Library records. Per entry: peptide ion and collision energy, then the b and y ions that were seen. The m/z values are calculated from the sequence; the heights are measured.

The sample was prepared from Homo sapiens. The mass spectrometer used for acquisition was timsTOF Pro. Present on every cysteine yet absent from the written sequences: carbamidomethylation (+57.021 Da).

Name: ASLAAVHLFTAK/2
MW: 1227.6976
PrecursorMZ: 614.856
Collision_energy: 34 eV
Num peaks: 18
218.150 100 y2
272.160 50 b3
319.198 82 y3
343.198 48 b4
414.235 52 b5
466.266 73 y4
513.303 38 b6
579.350 47 y5
650.362 35 b7
716.409 64 y6
763.446 36 b8
815.477 69 y7
886.515 95 y8
910.515 36 b9
957.552 97 y9
1011.562 45 b10
1070.636 46 y10
1082.599 35 b11

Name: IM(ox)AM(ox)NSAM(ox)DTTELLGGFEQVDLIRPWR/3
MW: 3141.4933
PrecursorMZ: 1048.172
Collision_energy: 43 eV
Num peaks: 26
261.127 44 b2
332.164 61 b3
420.764 46 y6++
458.251 34 y3
478.277 100 y7++
479.199 49 b4
593.242 44 b5
614.352 26 y4
656.362 46 y10++
680.274 41 b6
729.896 20 y11++
751.311 18 b7
786.918 38 y13++
840.520 45 y6
898.347 37 b8
900.002 89 y15++
964.523 49 y16++
1015.047 71 y17++
1123.084 38 y19++
1182.674 9 y9
1196.602 23 y20++
1232.120 8 y21++
1275.636 42 y22++
1332.658 31 y23++
1406.176 57 y24++
1441.694 17 y25++

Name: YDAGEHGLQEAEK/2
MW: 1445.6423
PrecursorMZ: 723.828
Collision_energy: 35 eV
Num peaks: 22
276.155 83 y2
279.098 45 b2
347.193 59 y3
350.135 62 b3
407.156 40 b4
476.235 56 y4
536.199 74 b5
604.294 45 y5
673.258 100 b6
717.378 11 y6
730.279 46 b7
774.399 98 y7
843.363 85 b8
911.458 68 y8
971.422 54 b9
1040.501 30 y9
1097.522 54 y10
1100.464 55 b10
1168.559 66 y11
1171.501 33 b11
1283.586 26 y12
1300.544 45 b12

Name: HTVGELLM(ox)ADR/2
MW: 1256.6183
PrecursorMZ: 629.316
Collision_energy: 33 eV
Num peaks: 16
239.114 100 b2
290.146 22 y2
338.182 55 b3
361.183 96 y3
508.218 23 y4
524.246 43 b5
621.302 47 y5
637.330 66 b6
734.387 68 y6
750.414 29 b7
863.429 58 y7
920.451 52 y8
968.487 27 b9
1019.519 63 y9
1083.514 58 b10
1120.567 55 y10

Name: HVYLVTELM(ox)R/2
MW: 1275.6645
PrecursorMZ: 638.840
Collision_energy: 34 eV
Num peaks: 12
237.135 100 b2
400.198 71 b3
513.282 99 b4
564.281 91 y4
612.350 75 b5
665.329 16 y5
764.397 80 y6
842.441 46 b7
877.481 14 y7
955.525 43 b8
1040.545 91 y8
1139.613 87 y9

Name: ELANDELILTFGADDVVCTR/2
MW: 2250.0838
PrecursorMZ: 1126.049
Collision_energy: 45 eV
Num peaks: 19
428.214 44 b4
436.197 46 y3
535.266 100 y4
543.241 77 b5
634.334 29 y5
672.284 44 b6
749.361 76 y6
785.368 41 b7
864.388 48 y7
898.452 81 b8
935.425 53 y8
992.447 54 y9
1011.536 35 b9
1112.583 36 b10
1139.515 30 y10
1240.563 9 y11
1316.673 32 b12
1353.647 57 y12
1466.731 10 y13

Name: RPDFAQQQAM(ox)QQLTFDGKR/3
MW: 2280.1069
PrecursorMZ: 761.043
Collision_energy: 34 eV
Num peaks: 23
358.180 65 b6++
360.235 40 y3
362.193 34 y6++
422.209 78 b7++
475.262 41 y4
486.238 24 b8++
516.257 68 b4
521.757 64 b9++
587.294 95 b5
595.275 49 b10++
620.311 100 y10++
622.331 54 y5
715.352 21 b6
723.333 45 b12++
723.378 38 y6
836.462 79 y7
843.411 49 b7
964.521 58 y8
971.469 23 b8
1014.484 45 y17++
1042.506 29 b9
1092.580 42 y9
1189.542 23 b10

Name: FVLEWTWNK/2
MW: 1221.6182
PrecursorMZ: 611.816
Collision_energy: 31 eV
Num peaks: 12
247.144 42 b2
261.156 36 y2
360.228 41 b3
447.235 67 y3
489.271 39 b4
548.283 100 y4
675.350 26 b5
734.362 70 y5
776.398 8 b6
863.405 48 y6
976.489 100 y7
1075.557 30 y8